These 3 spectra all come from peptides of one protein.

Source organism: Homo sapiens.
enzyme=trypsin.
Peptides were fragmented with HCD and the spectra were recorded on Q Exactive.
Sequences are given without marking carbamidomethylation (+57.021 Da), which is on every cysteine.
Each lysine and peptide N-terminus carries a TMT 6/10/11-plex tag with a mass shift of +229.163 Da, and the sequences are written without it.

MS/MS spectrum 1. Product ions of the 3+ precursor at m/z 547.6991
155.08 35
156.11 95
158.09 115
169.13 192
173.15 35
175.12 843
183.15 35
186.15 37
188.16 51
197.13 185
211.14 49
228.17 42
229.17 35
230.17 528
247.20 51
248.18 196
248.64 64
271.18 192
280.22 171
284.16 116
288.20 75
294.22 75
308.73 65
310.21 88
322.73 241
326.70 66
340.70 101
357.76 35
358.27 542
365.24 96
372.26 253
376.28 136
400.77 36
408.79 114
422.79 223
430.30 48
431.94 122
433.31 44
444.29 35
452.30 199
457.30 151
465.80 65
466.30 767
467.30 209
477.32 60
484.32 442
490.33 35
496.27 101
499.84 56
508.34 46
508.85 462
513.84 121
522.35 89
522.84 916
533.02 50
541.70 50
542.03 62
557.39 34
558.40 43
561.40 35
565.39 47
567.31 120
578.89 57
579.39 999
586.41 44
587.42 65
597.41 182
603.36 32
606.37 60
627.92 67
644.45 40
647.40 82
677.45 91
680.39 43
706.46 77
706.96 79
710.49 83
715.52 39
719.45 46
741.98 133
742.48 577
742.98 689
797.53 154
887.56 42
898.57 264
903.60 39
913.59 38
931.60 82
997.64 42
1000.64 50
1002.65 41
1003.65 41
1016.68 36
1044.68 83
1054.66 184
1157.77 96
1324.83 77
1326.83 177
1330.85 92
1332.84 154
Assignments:
y1+ +R 175.12
y2+ +L 288.20
y4+ +PV 484.32
y5+ +L 597.41
y6+ +I 710.49
y7+ +S 797.53
y8+ +T 898.57
y9+ +V 997.64
y10+ +G 1054.66
b1+ +K 587.42
b1++ 294.22
b2+ +G 644.45
b2++ 322.73
b3++ +V 372.26
b4++ +T 422.79
b5+ +S 931.60
b5++ 466.30
b6+ +I 1044.68
b6++ 522.84
b7+ +L 1157.77
b7++ 579.39
b8++ +P 627.92
b9++ +V 677.45
y1-NH3+ 158.09
y2-NH3+ 271.18
y4-NH3+ 467.30
b5-H2O+ 913.59
b5-H2O++ 457.30
b6-H2O++ 513.84
a3+ 715.52
a5+ 903.60
a6+ 1016.68
prec-H2O+++ 541.70
prec-NH3+++ 542.03
int(PV-CO) 169.13
int(LP-CO) 183.15
int(PV) 197.13
int(LP) 211.14
int(LPV) 310.21
intact tag 230.17
Candidate peptides:
1. KGVTSILPVLR: 0.99

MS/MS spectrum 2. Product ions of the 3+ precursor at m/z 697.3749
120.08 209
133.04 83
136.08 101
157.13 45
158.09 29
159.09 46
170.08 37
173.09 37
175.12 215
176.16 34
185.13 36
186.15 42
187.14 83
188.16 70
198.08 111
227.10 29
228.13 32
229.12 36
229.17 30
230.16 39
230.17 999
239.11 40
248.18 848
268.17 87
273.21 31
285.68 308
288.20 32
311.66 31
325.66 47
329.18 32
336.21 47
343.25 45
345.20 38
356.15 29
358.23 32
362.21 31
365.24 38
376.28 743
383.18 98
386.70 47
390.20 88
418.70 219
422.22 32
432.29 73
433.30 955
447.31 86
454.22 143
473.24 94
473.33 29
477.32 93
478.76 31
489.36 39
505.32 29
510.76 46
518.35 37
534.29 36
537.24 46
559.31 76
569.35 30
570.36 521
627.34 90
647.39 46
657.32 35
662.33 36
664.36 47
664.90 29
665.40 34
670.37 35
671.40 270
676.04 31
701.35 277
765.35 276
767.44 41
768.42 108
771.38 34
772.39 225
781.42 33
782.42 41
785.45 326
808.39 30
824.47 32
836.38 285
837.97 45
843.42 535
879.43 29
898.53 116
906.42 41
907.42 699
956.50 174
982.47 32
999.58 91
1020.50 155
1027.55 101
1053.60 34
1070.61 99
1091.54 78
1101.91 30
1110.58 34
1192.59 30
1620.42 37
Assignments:
y1+ +K 376.28
y2+ +G 433.30
y3+ +H 570.36
y3++ 285.68
y4+ +T 671.40
y4++ 336.21
y5+ +N 785.45
y6+ +L 898.53
y7+ +T 999.58
y8+ +A 1070.61
b1+ +C 390.20
b2+ +M(+15.99) 537.24
b4+ +LD 765.35
b5+ +A 836.38
b6+ +A 907.42
b7+ +L 1020.50
b8+ +A 1091.54
b9+ +T 1192.59
y5-H2O+ 767.44
y5-NH3+ 768.42
b2-CH4SO+ 473.24
b4-CH4SO+ 701.35
b5-CH4SO+ 772.39
b6-CH4SO+ 843.42
b7-CH4SO+ 956.50
b8-CH4SO+ 1027.55
a1+ 362.21
a5+ 808.39
a6+ 879.43
prec-CH4SO+++ 676.04
int(AL-CO) 157.13
int(AT) 173.09
int(AL) 185.13
int(LN) 228.13
int(LD) 229.12
int(TH) 239.11
int(TLN) 329.18
imm. C(cam) 133.04
intact tag 230.17
Candidate peptides:
1. CM(+15.99)LDAALATLNTHGK: 0.99

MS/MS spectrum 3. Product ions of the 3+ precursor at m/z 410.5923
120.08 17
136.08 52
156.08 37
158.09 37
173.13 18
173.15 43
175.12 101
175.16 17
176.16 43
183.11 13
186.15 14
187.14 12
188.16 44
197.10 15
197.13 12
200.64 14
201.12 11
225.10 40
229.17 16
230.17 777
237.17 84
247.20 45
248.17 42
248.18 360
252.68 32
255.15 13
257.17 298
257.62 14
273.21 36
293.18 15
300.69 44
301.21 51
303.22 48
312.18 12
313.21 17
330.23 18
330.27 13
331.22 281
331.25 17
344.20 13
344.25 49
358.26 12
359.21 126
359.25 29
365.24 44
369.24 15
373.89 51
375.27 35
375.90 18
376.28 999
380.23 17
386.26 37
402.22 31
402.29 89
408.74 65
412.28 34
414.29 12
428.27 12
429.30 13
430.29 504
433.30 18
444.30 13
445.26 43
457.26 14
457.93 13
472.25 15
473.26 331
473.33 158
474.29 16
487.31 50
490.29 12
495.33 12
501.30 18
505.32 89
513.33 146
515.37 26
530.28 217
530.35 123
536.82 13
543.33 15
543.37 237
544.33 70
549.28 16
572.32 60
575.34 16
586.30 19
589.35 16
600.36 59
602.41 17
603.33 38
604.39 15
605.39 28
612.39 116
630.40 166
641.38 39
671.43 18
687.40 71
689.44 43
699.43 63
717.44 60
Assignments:
y1+ +K 376.28
y2+ +H 513.33
y2++ 257.17
y3+ +S 600.36
y3++ 300.69
y4+ +S 687.40
y4++ 344.20
b1+ +T 331.22
b2+ +V 430.29
b3+ +L 543.37
b4+ +S 630.40
b5+ +S 717.44
y1-H2O+ 358.26
y1-NH3+ 359.25
y2-H2O+ 495.33
b2-H2O+ 412.28
b4-H2O+ 612.39
b5-H2O+ 699.43
a1+ 303.22
a2+ 402.29
a3+ 515.37
a4+ 602.41
a5+ 689.44
int(LS-CO) 173.13
int(LS-H2O) 183.11
int(SH-CO) 197.10
int(LS) 201.12
int(SH) 225.10
intact tag 230.17
Candidate peptides:
1. TVLSSHK: 0.99

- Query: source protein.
  Stalled ribosome sensor GCN1 (GCN1, Q92616).